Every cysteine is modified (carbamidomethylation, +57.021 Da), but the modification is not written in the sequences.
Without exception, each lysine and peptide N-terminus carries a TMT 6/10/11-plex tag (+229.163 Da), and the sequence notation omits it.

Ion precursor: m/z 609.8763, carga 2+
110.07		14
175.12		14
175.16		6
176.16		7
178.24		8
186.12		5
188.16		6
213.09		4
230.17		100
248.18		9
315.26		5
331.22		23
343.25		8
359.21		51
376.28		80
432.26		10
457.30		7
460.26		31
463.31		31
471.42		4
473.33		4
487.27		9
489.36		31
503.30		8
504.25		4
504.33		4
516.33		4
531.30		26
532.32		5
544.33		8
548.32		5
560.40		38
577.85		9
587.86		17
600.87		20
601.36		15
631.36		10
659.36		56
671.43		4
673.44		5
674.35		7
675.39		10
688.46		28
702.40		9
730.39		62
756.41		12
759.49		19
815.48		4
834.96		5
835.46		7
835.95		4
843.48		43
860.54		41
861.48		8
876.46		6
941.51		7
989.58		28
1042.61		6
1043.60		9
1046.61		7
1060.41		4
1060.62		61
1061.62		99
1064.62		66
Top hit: ETAQALK
Confidence in the match: moderate
Competing matches: ETAQAIK, very weak
Mass alone cannot separate the I and L versions.
Neutral mass: 1217.738 Da
Peak annotations for the leading candidate: intact tag (230.17); y1 (376.28); b5 (730.39); b4 (659.36); b1 (359.21); b6 (843.48); y6 (860.54); y3 (560.40); y2 (489.36); b2 (460.26); y4 (688.46); b3 (531.30); a1 (331.22); prec-H2O²⁺ (600.87); y5 (759.49); prec-NH3²⁺ (601.36); a2 (432.26); a4 (631.36); a5 (702.40); a3 (503.30); y4-NH3 (671.43); a6 (815.48)

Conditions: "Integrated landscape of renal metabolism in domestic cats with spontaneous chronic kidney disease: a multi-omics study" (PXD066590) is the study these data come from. Taxonomy: Felis catus. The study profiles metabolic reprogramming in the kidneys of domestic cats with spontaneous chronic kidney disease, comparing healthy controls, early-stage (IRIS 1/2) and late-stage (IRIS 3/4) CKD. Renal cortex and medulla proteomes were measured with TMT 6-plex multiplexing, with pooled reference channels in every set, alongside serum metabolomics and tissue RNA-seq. Sample conditions: material: kidney cortex. Digestion enzyme: trypsin. Acquisition was done on Orbitrap Fusion Lumos.